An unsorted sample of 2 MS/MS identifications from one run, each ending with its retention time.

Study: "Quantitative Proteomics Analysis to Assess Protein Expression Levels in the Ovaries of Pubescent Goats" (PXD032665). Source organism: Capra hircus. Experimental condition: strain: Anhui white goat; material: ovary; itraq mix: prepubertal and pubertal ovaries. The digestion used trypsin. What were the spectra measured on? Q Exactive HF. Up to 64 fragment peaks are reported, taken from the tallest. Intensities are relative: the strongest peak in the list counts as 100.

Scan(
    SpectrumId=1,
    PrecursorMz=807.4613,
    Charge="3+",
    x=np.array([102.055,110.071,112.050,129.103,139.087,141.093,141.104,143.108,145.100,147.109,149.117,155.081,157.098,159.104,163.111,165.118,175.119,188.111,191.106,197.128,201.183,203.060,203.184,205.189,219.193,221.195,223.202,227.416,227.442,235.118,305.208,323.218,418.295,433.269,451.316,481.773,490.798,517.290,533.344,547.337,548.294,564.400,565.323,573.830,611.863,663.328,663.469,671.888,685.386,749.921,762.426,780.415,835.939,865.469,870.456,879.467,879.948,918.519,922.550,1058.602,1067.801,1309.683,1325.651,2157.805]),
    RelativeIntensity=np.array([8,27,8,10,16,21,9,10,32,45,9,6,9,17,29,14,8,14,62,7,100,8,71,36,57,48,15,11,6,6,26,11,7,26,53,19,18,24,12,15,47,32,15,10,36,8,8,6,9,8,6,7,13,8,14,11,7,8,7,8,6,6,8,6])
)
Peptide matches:
- [iTRAQ8plex]-QDK[iTRAQ8plex]LEFEDGSVLK[iTRAQ8plex] 99%
Fragment ions:
m/z 451.32: y1
m/z 548.29: b2
m/z 611.86: b5^2
m/z 564.40: y2
m/z 433.27: b1
m/z 517.29: y7-H2O^2
m/z 490.80: b3^2
m/z 547.34: b4^2
m/z 870.46: b10-H2O^2
m/z 835.94: b9^2
m/z 879.47: b10^2
m/z 663.47: y3
m/z 749.92: b7^2
m/z 102.06: Imm-E
m/z 922.55: y6
m/z 1309.68: y9-H2O
RT (min): 39.0

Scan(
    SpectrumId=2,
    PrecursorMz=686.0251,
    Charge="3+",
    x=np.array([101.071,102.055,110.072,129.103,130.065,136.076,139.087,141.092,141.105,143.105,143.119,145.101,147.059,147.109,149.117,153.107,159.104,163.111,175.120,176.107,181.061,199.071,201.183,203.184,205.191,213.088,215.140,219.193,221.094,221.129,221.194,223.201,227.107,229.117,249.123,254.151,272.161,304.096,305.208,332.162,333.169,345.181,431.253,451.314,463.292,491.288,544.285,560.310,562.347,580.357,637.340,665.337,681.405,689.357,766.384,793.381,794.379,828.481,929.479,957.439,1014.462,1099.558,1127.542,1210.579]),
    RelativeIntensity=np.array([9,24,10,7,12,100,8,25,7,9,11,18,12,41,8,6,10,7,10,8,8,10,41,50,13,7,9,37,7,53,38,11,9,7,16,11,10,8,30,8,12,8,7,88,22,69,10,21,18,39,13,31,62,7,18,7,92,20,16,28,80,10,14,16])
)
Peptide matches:
- [iTRAQ8plex]-WC[Propionamide]EYGLTFTEK[iTRAQ8plex] 90%
Fragment ions:
m/z 136.08: Imm-Y
m/z 794.38: b3
m/z 451.31: y1
m/z 1014.46: b5
m/z 491.29: b1
m/z 681.41: y3
m/z 221.13: int TF-CO
m/z 580.36: y2
m/z 665.34: b2
m/z 305.21: whole tag
m/z 957.44: b4
m/z 102.06: Imm-E
m/z 463.29: a1
m/z 828.48: y4
m/z 766.38: a3
m/z 562.35: y2-H2O
m/z 1210.58: b7-H2O
m/z 249.12: int TF
m/z 1127.54: b6
m/z 637.34: a2
m/z 254.15: int GLT-H2O
m/z 272.16: int GLT
m/z 304.10: int C[Propionamide]E
RT (min): 50.1